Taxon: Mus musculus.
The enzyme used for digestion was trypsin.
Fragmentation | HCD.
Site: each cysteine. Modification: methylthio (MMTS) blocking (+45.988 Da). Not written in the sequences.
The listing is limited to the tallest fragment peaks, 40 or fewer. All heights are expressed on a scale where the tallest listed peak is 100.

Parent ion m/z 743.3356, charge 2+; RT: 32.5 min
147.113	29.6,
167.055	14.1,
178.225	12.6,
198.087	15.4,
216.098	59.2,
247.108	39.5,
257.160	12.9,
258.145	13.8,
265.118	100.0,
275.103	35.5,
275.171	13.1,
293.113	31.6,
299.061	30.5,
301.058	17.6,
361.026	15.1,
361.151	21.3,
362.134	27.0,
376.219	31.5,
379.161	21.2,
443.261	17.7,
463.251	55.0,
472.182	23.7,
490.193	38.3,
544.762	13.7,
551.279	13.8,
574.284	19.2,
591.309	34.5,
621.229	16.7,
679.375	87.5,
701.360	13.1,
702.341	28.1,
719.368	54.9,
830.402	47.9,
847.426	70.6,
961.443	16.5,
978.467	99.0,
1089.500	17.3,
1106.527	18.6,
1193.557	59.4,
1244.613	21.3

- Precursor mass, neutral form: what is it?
  The neutral mass is 1484.657 Da, from (m/z − 1.00728) × 2.

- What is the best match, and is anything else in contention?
  EYSQMQQQSTQK [0.99]

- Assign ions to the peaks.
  {"147.113": "y1", "198.087": "int(SQ-H2O)", "216.098": "int(SQ)", "257.160": "y2-H2O", "258.145": "y2-NH3", "265.118": "a2", "275.103": "b2-H2O", "275.171": "y2", "293.113": "b2", "361.151": "int(YSQ-H2O)", "362.134": "b3-H2O", "376.219": "y3", "379.161": "int(YSQ)", "463.251": "y4", "490.193": "b4-H2O", "544.762": "y9-H2O^2", "574.284": "y5-NH3", "591.309": "y5", "621.229": "b5-H2O", "701.360": "y6-H2O", "702.341": "y6-NH3", "719.368": "y6", "830.402": "y7-NH3", "847.426": "y7", "961.443": "y8-NH3", "978.467": "y8", "1089.500": "y9-NH3", "1106.527": "y9", "1193.557": "y10"}

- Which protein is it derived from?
  PHD finger protein 10 (Phf10, Q9D8M7), residues 178 to 189.

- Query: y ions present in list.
  y1, y2, y3, y4, y5, y6, y7, y8, y9 and y10.